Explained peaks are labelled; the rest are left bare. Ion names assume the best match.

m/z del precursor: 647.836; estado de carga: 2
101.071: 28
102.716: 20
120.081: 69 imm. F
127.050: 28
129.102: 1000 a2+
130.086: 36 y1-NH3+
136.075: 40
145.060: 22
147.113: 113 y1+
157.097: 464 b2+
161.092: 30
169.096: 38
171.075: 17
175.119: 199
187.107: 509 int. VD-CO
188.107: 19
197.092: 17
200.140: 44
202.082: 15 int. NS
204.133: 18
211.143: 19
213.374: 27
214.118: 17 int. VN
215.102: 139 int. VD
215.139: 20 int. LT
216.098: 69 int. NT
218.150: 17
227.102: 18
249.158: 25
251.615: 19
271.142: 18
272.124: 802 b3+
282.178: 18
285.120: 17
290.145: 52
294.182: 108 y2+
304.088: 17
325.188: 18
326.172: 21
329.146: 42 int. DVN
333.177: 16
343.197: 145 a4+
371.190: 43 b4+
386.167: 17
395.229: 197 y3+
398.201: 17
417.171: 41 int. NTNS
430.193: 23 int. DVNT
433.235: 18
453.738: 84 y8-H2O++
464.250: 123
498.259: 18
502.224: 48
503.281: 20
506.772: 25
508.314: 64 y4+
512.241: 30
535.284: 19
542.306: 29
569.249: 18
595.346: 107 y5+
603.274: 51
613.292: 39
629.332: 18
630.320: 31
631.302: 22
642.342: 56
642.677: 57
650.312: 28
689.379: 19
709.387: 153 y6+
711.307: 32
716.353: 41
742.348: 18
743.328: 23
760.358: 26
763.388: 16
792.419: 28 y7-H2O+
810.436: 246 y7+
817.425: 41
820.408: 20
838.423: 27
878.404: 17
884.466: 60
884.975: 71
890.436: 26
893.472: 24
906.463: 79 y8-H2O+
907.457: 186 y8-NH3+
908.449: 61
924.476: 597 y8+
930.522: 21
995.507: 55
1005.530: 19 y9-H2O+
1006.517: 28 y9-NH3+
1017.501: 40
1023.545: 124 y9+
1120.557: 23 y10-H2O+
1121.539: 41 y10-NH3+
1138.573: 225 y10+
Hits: {"GVDVNTNSLTFK": "very strong"}
Explained intensity: 73%; Cleavages seen: 10 of 11; Neutral mass: 1293.657 Da

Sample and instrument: Organism: Maribacter sp. MAR_2009_72. The sample: strain: MAR_2009_72 (DSM 29384); material: cells; medium: HaHa_100V with 0.3 g/L casamino acids; treatment: galactose; dose: 2 g/L; time: harvest at OD600 0.25. Proteolysis was carried out with trypsin. Peptides were fragmented with HCD and the spectra were recorded on Q Exactive HF.